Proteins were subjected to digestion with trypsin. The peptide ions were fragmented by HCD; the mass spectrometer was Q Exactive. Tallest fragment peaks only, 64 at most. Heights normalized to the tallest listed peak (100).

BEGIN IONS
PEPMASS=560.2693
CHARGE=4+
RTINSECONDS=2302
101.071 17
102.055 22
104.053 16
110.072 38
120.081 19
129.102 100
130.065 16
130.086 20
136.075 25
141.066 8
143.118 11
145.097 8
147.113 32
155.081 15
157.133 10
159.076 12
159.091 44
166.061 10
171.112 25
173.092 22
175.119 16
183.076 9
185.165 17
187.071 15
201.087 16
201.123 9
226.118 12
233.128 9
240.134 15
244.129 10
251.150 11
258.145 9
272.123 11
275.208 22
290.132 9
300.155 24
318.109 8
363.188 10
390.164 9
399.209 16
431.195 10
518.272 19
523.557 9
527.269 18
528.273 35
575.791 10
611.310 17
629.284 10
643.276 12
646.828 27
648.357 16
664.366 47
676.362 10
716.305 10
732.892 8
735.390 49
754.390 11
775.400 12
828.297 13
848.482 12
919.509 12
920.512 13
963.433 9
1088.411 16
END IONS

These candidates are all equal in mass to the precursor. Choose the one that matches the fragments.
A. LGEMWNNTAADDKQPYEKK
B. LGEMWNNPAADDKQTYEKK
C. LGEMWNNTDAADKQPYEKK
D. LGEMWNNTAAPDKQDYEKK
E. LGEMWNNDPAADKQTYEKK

Candidate A: LGEMWNNTAADDKQPYEKK. Matched b and y ions per candidate: 11 for A, 5 for B, 9 for C, 9 for D and 5 for E.

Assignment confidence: near certain
Peak annotations: 147.11 y1, 275.21 y2, 664.37 y5, 920.51 y7, 518.27 y8++, 575.79 y9++, 611.31 y10++, 646.83 y11++, 171.11 b2, 300.16 b3, 431.20 b4, 129.10 y1-H2O, 130.09 y1-NH3, 775.40 y6-NH3, 143.12 a2, 226.12 int(TAA-H2O), 244.13 int(TAA), 318.11 int(GEM), 390.16 int(PYE), 101.07 imm(Q), 102.06 imm(E), 104.05 imm(M), 136.08 imm(Y), 159.09 imm(W)